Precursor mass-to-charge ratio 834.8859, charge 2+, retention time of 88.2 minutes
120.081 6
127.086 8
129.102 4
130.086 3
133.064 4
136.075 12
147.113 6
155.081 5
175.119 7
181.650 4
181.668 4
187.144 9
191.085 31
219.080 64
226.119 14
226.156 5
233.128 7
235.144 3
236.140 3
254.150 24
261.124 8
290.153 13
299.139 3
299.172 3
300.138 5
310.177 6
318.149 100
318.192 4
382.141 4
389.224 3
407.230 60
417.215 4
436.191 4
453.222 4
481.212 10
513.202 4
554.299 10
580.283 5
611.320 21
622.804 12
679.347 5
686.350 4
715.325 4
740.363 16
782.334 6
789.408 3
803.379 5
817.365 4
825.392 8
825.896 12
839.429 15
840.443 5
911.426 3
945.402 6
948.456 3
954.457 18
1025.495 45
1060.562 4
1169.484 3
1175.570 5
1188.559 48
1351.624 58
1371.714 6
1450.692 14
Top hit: M[+15.9949]AVYYADVEGFPYK
Estimated probability: 0.99
Other candidates: none found
Molecular formula: C79H109N15O23S | Monoisotopic mass: 1667.7541 Da | Precursor error: +1.9 ppm | Bonds covered: 12 of 13 | Protein: ECF RNA polymerase sigma factor SigH (sigH, P9WGH9) | Residues: 154-167 | Protein's organism: Mycobacterium tuberculosis
Peaks accounted for:
- y1 +K, 147.113
- y2 +Y, 310.177
- y3 +P, 407.230
- y4 +F, 554.299
- y5 +G, 611.320
- y6 +E, 740.363
- y7 +V, 839.429
- y8 +D, 954.457
- y9 +A, 1025.495
- y10 +Y, 1188.559
- y11 +Y, 1351.624
- y12 +V, 1450.692
- b2 +M[+15.9949]A, 219.080
- b3 +V, 318.149
- b4 +Y, 481.212
- y1-H2O, 129.102
- y1-NH3, 130.086
- b2-CH4SO, 155.081
- b3-CH4SO, 254.150
- b3-H2O, 300.138
- b4-CH4SO, 417.215
- a2, 191.085
- a3, 290.153
- int PY-CO, 233.128
- int PY, 261.124
- int YYAD, 513.202
- imm. F, 120.081
- imm. Y, 136.075

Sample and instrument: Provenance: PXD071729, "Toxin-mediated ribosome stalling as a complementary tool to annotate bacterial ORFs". The sample analysed here came from Mycobacterium tuberculosis H37Rv. Enzyme: trypsin. Data were collected on Orbitrap Eclipse.